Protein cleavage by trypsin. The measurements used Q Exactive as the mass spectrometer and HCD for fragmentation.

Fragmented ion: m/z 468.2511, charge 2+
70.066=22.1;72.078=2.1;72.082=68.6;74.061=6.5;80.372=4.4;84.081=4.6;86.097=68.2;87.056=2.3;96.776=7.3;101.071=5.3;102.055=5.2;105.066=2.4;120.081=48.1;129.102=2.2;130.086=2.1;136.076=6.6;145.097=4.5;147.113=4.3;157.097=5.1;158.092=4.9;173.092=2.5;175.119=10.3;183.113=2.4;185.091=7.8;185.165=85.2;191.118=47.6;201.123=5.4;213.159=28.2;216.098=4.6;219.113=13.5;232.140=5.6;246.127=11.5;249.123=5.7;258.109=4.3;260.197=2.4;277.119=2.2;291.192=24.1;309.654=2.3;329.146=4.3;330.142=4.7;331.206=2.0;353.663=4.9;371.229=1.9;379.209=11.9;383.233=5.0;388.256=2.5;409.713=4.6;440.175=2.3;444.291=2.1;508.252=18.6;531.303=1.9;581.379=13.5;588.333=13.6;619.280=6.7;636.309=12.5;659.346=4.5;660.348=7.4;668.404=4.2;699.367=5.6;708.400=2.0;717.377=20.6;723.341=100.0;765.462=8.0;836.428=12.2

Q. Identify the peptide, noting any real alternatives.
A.
  VLSQEFGR | 99%

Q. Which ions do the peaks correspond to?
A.
175.119  y1
232.140  y2
379.209  y3
508.252  y4
636.309  y5
723.341  y6
836.428  y7
213.159  b2
158.092  y1-NH3
619.280  y5-NH3
309.654  y5-H2O(2+)
353.663  y6-NH3(2+)
409.713  y7-H2O(2+)
185.165  a2
183.113  internal-LS-H2O
201.123  internal-LS
216.098  internal-SQ
249.123  internal-EF-CO
258.109  internal-QE
277.119  internal-EF
72.082  imm V
86.097  imm L/I
101.071  imm Q
102.055  imm E
120.081  imm F